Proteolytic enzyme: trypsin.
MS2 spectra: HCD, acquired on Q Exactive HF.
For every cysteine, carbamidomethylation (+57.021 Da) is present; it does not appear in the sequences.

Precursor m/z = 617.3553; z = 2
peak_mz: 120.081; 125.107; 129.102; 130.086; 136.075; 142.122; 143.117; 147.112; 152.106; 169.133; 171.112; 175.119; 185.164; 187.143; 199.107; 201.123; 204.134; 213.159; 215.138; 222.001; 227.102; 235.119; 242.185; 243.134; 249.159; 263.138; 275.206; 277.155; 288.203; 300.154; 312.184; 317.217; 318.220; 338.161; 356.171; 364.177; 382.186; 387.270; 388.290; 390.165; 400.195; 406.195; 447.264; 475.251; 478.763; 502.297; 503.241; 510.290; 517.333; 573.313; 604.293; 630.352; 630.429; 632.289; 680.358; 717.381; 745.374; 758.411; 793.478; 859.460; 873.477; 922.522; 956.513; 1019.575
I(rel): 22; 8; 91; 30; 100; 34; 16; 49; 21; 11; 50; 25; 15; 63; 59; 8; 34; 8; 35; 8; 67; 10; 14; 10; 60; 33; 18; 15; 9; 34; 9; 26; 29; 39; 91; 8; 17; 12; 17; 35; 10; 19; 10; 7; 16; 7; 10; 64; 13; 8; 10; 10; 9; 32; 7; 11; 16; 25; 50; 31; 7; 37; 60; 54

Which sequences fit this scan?
LTPEYLELKK [99%]

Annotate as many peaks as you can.
y1 147.112, y2 275.206, y3 388.290, y4 517.333, y6 793.478, y7 922.522, y8 1019.575, y8²⁺ 510.290, b2 215.138, b5 604.293, b6 717.381, y1-H2O 129.102, y1-NH3 130.086, a2 187.143, int. PEY 390.165, int. EYL 406.195, int. PEYLE 632.289, int. PEYLEL 745.374, immonium Y 136.075

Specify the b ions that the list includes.
b2, b5 and b6.

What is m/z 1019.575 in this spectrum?
The ion observed at m/z 1019.575 is y8. It represents the last 8 residues (PEYLELKK), charge 1+.